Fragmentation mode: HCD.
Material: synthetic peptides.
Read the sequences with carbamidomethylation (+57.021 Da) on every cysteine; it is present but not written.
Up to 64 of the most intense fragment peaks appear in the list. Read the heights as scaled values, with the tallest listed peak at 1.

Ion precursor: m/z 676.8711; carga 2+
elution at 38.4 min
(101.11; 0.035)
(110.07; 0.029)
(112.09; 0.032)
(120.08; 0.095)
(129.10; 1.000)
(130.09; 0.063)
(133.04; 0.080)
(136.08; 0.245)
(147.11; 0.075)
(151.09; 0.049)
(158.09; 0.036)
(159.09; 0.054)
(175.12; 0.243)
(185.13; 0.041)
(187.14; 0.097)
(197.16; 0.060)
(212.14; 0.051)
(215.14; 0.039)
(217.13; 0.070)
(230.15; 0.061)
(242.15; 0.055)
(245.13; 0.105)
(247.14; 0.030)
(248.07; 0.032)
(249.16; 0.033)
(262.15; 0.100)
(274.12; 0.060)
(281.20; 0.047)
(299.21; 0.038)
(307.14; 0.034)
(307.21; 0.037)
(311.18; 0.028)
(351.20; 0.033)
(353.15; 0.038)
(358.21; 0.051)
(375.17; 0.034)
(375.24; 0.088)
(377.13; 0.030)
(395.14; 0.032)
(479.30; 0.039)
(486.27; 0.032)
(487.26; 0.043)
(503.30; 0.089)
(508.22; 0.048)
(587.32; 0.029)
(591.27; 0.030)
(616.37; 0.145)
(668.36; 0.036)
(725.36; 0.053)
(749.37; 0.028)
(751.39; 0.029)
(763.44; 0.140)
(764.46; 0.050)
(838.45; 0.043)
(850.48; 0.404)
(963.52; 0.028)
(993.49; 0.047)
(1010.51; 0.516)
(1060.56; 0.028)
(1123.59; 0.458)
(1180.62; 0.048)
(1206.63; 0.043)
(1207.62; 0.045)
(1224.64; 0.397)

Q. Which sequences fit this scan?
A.
1) KTLCSFLQISR, 0.99

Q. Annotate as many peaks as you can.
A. 1010.51: y8, 1123.59: y9, 850.48: y7, 1224.64: y10, 175.12: y1, 616.37: y5, 763.44: y6, 245.13: y2-NH3, 262.15: y2, 187.14: int TL-CO, 120.08: imm F, 503.30: y4, 375.24: y3, 133.04: imm C(cam), 230.15: b2, 274.12: int LC, 242.15: int LQ, 212.14: b2-H2O, 508.22: int LCSF, 993.49: y8-NH3, 1207.62: y10-NH3, 1206.63: y10-H2O, 215.14: int TL, 668.36: parent-NH3^2+, 158.09: y1-NH3, 101.11: a1, 375.17: int TLC, 248.07: int CS, 395.14: int CSF, 112.09: imm R-NH3, 486.27: y4-NH3, 377.13: int CSF-H2O

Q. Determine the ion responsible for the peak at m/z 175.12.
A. The ion at m/z 175.12 is y1, corresponding to the last residue (R), charge 1+.

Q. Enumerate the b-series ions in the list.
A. b2.